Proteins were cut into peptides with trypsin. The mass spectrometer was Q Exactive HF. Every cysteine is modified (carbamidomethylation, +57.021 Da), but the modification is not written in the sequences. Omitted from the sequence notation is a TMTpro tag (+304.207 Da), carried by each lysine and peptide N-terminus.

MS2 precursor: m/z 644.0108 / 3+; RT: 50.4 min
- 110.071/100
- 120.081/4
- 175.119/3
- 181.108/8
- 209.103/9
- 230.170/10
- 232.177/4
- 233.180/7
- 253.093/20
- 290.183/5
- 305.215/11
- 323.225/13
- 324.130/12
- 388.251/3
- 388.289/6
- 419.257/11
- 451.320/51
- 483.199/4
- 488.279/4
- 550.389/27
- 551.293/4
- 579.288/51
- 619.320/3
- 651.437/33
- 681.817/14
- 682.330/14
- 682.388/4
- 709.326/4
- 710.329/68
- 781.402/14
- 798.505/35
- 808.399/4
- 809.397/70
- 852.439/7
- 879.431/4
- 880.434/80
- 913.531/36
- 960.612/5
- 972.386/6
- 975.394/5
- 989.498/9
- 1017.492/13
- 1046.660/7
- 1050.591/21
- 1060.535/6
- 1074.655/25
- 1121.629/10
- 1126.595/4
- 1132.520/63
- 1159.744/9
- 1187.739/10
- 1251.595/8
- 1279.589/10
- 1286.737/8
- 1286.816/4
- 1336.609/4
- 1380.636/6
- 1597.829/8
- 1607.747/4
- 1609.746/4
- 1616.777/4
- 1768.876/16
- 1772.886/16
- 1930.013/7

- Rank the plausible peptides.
  NCMVAHDFTVK (0.99)

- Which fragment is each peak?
  451.320 is y1 | 550.389 is y2 | 651.437 is y3 | 798.505 is y4 | 913.531 is y5 | 1050.591 is y6 | 1121.629 is y7 | 419.257 is b1 | 579.288 is b2 | 710.329 is b3 | 809.397 is b4 | 880.434 is b5 | 1017.492 is b6 | 1132.520 is b7 | 1279.589 is b8 | 1380.636 is b9 | 681.817 is b9-H2O²⁺ | 551.293 is a2 | 682.330 is a3 | 781.402 is a4 | 852.439 is a5 | 989.498 is a6 | 1251.595 is a8 | 1930.013 is prec | 181.108 is int(AH-CO) | 209.103 is int(AH) | 253.093 is int(HD) | 324.130 is int(AHD) | 110.071 is H immonium | 120.081 is F immonium | 305.215 is tag ion

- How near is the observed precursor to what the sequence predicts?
  Taking 644.0105 as the calculated m/z, the error equals +0.4 ppm.

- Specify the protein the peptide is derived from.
  Insulin receptor (Insr, P15127), residues 1165 to 1175; the same sequence is also encoded elsewhere (other genes: 1).

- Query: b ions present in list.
  b1, b2, b3, b4, b5, b6, b7, b8 and b9.